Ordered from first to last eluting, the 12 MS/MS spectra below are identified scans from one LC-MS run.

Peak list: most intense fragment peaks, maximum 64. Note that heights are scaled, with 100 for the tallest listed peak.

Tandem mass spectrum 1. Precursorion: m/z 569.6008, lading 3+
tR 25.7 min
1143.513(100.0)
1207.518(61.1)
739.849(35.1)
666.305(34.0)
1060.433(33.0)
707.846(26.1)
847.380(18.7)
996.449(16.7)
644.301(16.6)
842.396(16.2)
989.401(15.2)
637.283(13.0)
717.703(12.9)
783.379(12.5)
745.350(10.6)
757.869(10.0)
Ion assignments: 644.301 = y5; 745.350 = y6 +T; 842.396 = y7 +P; 666.305 = y11++; 847.380 = b7-H2O
Rank 1: EVFAM(ox)RDPTQEDPR (prob. 0.90)
Modified residues: oxidation on M5
Formula: C71H111N21O26S
Precursor error: +4.4 ppm
Explained intensity: 22%

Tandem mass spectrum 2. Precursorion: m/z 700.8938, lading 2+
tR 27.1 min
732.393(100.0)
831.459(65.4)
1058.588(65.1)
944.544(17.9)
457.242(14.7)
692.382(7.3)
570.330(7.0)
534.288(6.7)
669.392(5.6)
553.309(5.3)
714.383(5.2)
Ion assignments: 732.393 = y5; 831.459 = y6 +V; 944.544 = y7 +L; 457.242 = b4; 570.330 = b5 +L; 669.392 = b6 +V; 692.382 = parent-NH3++
Rank 1: QQLSLVLQRC(cam)R (prob. 0.90)
Modified residues: carbamidomethylation on C10
Formula: C58H105N21O17S
Precursor error: +0.9 ppm
Explained intensity: 73%
Organism: Arabidopsis thaliana

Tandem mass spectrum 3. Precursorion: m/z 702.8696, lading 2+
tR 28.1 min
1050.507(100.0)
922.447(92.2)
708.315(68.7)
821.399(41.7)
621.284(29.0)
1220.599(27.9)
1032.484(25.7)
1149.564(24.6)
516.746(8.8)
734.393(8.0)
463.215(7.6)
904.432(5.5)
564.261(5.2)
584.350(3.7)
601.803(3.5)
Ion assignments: 463.215 = y4; 564.261 = y5 +T; 621.284 = y6 +G; 708.315 = y7 +S; 821.399 = y8 +L; 922.447 = y9 +T; 1050.507 = y10 +Q; 1149.564 = y11 +V; 1220.599 = y12 +A; 584.350 = b6; 904.432 = y9-H2O; 1032.484 = y10-H2O; 516.746 = y10-H2O++; 601.803 = y12-H2O++
Rank 1: IAAVQTLSGTGAC(cam)R (prob. 0.99)
Modified residues: carbamidomethylation on C13
Formula: C57H101N19O20S
Precursor error: +3.9 ppm
Explained intensity: 98%

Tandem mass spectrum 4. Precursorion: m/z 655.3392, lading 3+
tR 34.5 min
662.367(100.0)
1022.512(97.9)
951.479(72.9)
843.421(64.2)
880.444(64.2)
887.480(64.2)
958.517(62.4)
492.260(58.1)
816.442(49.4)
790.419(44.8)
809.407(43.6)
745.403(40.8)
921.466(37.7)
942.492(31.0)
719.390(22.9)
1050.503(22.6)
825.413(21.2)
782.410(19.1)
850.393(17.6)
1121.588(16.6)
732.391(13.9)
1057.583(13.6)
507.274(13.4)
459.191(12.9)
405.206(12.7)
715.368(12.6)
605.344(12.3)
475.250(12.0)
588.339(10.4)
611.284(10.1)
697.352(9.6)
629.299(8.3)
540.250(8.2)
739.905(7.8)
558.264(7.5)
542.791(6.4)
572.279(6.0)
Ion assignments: 492.260 = y4; 605.344 = y5 +I; 662.367 = y6 +G; 809.407 = y7 +M(ox); 405.206 = y7++; 880.444 = y8 +A; 951.479 = y9 +A; 1022.512 = y10 +A; 1121.588 = y11 +V; 715.368 = b8; 843.421 = b9 +Q; 942.492 = b10 +V; 745.403 = y7-CH4SO; 816.442 = y8-CH4SO; 887.480 = y9-CH4SO; 958.517 = y10-CH4SO; 1057.583 = y11-CH4SO; 697.352 = b8-H2O; 825.413 = b9-H2O
Rank 1: LTGITGGDQVAAAM(ox)GIYGPR (prob. 0.90)
Modified residues: oxidation on M14
Formula: C84H138N24O28S
Precursor error: +6.3 ppm
Explained intensity: 75%
Organism: Arabidopsis thaliana

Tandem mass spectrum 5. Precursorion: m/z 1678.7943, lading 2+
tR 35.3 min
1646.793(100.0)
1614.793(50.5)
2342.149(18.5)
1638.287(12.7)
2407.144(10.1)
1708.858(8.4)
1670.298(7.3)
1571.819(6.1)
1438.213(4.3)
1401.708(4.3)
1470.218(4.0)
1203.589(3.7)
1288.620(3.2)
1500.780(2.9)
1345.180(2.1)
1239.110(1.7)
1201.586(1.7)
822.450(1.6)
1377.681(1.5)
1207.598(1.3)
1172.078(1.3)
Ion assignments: 822.450 = y7; 1201.586 = y10 +SYE; 1288.620 = y11 +S; 1401.708 = y12 +L; 1500.780 = y13 +V; 1571.819 = y14 +A; 1708.858 = y15 +H; 1203.589 = y22++; 1239.110 = y23++ +A; 2342.149 = y22-CH4SO; 1646.793 = parent-CH4SO++; 1670.298 = parent-NH3++
Rank 1: GM(ox)VDSVFQAPM(ox)GTGTHHAVLSSYEYVSQGLR (prob. 0.90)
Modified residues: oxidation on M2 and oxidation on M11
Formula: C145H222N40O48S2
Precursor error: +4.1 ppm
Explained intensity: 64%

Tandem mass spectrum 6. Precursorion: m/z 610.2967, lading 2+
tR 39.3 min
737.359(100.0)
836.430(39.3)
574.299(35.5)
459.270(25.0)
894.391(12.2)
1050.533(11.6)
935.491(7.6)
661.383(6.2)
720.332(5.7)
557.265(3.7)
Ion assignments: 737.359 = y7; 836.430 = y8 +V; 935.491 = y9 +V; 1050.533 = b10-CH4SO
Rank 1: HM(ox)VVVGTC(cam)TLS (prob. 0.90)
Modified residues: oxidation on M2 and carbamidomethylation on C8
Formula: C50H86N14O17S2
Precursor error: +4.2 ppm
Explained intensity: 64%
Organism: Arabidopsis thaliana

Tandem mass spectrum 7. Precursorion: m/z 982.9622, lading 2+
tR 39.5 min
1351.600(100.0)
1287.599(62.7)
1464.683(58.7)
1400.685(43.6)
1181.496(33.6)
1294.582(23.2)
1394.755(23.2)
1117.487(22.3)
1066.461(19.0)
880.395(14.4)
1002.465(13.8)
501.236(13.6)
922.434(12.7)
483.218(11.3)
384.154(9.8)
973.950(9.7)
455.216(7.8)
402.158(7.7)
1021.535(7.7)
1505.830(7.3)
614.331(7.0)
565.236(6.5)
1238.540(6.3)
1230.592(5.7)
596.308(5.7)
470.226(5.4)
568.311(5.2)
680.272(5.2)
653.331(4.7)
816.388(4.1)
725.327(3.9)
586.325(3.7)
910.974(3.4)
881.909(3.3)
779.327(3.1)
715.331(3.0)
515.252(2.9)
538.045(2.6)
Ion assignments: 565.236 = y5; 680.272 = y6 +D; 779.327 = y7 +V; 880.395 = y8 +T; 1066.461 = y9 +W; 1181.496 = y10 +D; 1294.582 = y11 +L; 1351.600 = y12 +G; 1464.683 = y13 +I; 402.158 = b5; 501.236 = b6 +V; 1400.685 = b14; 816.388 = y8-CH4SO; 1002.465 = y9-CH4SO; 1287.599 = y12-CH4SO; 384.154 = b5-H2O; 483.218 = b6-H2O; 596.308 = b7-H2O; 653.331 = b8-H2O; 973.950 = parent-H2O++
Rank 1: GTGADVIGLDWTVDM(ox)ADGR (prob. 0.99)
Modified residues: oxidation on M15
Formula: C82H129N23O31S
Precursor error: +7.8 ppm
Explained intensity: 77%

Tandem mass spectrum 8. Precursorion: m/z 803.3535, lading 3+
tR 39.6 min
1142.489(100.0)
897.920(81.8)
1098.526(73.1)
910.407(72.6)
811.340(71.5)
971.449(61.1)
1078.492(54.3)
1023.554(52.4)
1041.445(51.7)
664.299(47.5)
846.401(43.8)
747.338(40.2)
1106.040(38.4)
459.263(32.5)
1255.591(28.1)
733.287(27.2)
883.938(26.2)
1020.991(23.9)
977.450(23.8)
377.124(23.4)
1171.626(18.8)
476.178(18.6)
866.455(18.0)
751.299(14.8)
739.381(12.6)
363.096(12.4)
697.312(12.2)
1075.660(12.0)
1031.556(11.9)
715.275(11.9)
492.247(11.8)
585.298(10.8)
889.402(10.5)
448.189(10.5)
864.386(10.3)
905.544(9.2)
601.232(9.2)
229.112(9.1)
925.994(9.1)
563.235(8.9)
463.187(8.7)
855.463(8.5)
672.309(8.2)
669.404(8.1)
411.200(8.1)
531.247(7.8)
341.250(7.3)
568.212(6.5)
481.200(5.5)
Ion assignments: 492.247 = y4; 664.299 = y6 +GD; 811.340 = y7 +M(ox); 910.407 = y8 +V; 1041.445 = y9 +M; 1142.489 = y10 +T; 1255.591 = y11 +L; 363.096 = b3 +C(cam)SD; 751.299 = b7; 864.386 = b8 +I; 747.338 = y7-CH4SO; 846.401 = y8-CH4SO; 977.450 = y9-CH4SO; 1078.492 = y10-CH4SO; 563.235 = y10-NH3++; 733.287 = b7-H2O
Rank 1: C(cam)SDVSTTIDSSLTMVM(ox)GDDMVK (prob. 0.90)
Modified residues: carbamidomethylation on C1 and oxidation on M16
Formula: C95H162N24O40S4
Precursor error: +5.1 ppm
Explained intensity: 48%

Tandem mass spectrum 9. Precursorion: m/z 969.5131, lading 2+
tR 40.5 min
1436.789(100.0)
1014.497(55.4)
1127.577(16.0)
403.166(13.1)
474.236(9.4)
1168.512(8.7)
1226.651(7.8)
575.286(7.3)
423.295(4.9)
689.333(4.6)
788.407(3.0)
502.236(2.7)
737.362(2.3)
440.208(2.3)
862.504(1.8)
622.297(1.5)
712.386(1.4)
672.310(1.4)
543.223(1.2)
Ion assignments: 575.286 = y5; 689.333 = y6 +N; 788.407 = y7 +V; 1014.497 = y9 +PE; 1127.577 = y10 +I; 1226.651 = y11 +V; 1436.789 = y13 +PL; 403.166 = b4; 502.236 = b5 +V; 672.310 = y6-NH3
Rank 1: MVDGVPLVIPEVNPEAMK (prob. 0.90)
Modified residues: none
Formula: C86H144N20O26S2
Precursor error: +5.9 ppm
Explained intensity: 86%

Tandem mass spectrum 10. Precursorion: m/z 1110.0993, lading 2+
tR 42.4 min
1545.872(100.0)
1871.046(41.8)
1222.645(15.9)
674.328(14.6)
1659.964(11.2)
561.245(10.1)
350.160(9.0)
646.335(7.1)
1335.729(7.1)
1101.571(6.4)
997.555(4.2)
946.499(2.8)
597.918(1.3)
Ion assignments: 946.499 = y10; 1222.645 = y12 +LY; 1335.729 = y13 +I; 1545.872 = y15 +PL; 561.245 = b5; 674.328 = b6 +L; 997.555 = b9 +PLI; 646.335 = a6; 1101.571 = parent-NH3++
Rank 1: (pyro)-QTHPNLPLILYASGSGGLLER (prob. 0.90)
Modified residues: cyclisation to pyroglutamate on the N-terminus
Formula: C100H159N27O30
Precursor error: +4.2 ppm
Explained intensity: 73%

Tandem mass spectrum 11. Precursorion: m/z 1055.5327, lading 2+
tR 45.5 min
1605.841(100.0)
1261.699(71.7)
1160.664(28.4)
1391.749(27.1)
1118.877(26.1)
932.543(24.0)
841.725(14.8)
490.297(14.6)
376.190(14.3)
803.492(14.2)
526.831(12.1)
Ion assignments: 490.297 = y4; 803.492 = y7 +SLL; 932.543 = y8 +E; 1160.664 = y10 +DI; 1261.699 = y11 +T; 1605.841 = y14 +SQE; 376.190 = b3 +EVF
Rank 1: EVFESQETDIESLLETLK (prob. 0.90)
Modified residues: none
Formula: C92H148N20O36
Precursor error: +6.8 ppm
Explained intensity: 77%

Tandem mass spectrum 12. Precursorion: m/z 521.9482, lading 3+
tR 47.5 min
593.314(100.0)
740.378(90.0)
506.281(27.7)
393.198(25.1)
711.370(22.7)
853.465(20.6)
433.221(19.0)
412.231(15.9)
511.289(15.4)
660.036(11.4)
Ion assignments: 393.198 = y3 +MSR; 506.281 = y4 +L; 593.314 = y5 +S; 740.378 = y6 +F; 853.465 = y7 +I; 511.289 = b5; 711.370 = b7 +AE
Rank 1: TNPVVAEIFSLMSR (prob. 0.90)
Modified residues: none
Formula: C69H114N18O21S
Precursor error: +6.5 ppm
Explained intensity: 87%
Organism: Arabidopsis thaliana

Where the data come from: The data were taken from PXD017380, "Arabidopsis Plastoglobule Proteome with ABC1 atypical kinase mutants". The sample was obtained from Arabidopsis thaliana. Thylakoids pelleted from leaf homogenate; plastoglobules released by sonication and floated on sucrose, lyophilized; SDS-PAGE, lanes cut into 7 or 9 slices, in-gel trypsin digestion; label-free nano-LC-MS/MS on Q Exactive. Experimental condition: strain: Col-0; time: 2.5 weeks growth; medium: soil, 16 hour photoperiod. Proteins were cut into peptides with trypsin. The mass spectrometer used for acquisition was Q Exactive.